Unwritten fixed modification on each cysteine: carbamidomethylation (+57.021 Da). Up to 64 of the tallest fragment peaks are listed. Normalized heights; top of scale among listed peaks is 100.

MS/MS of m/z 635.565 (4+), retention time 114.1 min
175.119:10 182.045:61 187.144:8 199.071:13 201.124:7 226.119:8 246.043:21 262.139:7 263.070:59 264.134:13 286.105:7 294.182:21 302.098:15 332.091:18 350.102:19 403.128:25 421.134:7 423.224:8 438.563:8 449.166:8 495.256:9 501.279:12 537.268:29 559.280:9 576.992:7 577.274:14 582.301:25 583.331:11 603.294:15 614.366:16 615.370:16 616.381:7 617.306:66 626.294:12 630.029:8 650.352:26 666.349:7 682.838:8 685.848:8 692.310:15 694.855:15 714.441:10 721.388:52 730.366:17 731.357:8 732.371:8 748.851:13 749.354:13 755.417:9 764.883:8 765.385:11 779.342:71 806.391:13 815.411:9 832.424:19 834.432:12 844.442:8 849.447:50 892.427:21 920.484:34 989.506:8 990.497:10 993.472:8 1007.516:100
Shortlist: {"DKGSGKEQSISITGASTLSDSEVDK": "very likely, 90%"}
PTMs: none
Explained intensity: 18%
Cleavages seen: 9 of 24
Observed mass: 2538.231 Da
Order not fixed by the main ion series: D1-S11, I12-T13, D20-V23, D24-K25
Interpreted peaks: 226.119 = b2-H2O, 262.139 = y2, 559.280 = b11++, 666.349 = b13++, 685.848 = b14-H2O++, 692.310 = y6, 694.855 = b14++, 730.366 = b15++, 764.883 = b16-H2O++, 765.385 = b16-H2O++ M+1, 779.342 = y7, 815.411 = b17-H2O++, 892.427 = y8, 993.472 = y9
Likely interfering peptide: DM[+15.9949]SAQALNEFK, charge 2, m/z 635.29; its peaks: 263.070 = b2, 294.182 = y2, 350.102 = b3, 423.224 = y3, 537.268 = y4, 650.352 = y5, 721.388 = y6, 849.447 = y7, 920.484 = y8, 1007.516 = y9

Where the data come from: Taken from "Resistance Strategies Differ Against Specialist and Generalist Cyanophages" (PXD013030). The sample: organism: Synechococcus; treatment: cyanophage infection. Digestion: trypsin. Spectra from Q Exactive, fragmentation method HCD.